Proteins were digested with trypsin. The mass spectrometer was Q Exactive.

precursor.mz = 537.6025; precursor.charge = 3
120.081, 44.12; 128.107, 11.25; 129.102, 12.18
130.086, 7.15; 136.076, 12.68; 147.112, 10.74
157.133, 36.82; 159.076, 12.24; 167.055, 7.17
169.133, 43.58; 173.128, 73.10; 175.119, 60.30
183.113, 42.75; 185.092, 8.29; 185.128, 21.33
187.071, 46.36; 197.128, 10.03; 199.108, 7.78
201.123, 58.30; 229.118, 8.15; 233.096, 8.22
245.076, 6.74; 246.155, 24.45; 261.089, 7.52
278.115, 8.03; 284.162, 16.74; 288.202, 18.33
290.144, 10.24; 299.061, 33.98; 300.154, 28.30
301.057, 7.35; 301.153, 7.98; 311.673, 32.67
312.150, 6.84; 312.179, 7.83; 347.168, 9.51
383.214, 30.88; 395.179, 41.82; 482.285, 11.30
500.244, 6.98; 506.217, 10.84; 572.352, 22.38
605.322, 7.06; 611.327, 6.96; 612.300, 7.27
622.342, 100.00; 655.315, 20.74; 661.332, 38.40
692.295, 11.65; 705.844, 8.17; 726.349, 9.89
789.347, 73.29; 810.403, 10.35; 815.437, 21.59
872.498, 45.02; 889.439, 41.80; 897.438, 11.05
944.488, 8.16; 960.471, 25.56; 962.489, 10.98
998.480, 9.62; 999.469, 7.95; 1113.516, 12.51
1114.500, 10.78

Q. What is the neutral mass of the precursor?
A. Applying (m/z − 1.00728) × 3 yields 1609.786 Da.

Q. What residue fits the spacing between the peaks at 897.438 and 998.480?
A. Gap: 101.042 | Match: threonine (T) | Residue mass: 101.048

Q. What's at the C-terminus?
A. Residue: arginine (R).

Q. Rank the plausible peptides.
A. VTTPVDTSGMPNVHR (99%)

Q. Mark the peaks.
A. y1 at 175.119, y2 at 312.179, y5 at 622.342, y5^2+ at 311.673, y7 at 810.403, y8 at 897.438, y9 at 998.480, y10 at 1113.516, y12^2+ at 655.315, y13^2+ at 705.844, b2 at 201.123, y5-NH3 at 605.322, b2-H2O at 183.113, b3-H2O at 284.162, a2 at 173.128, int TTP at 300.154

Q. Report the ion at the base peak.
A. The peak at m/z 622.342 belongs to y5, i.e. the last 5 residues (PNVHR), charge 1+.

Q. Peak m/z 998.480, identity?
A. The ion y9 gives the peak at m/z 998.480; it corresponds to the last 9 residues (TSGMPNVHR), charge 1+.

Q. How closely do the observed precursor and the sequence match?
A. Taking 537.6034 as the calculated m/z, the error equals -1.6 ppm.

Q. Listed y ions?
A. y1, y2, y5, y7, y8, y9, y10, y12 and y13.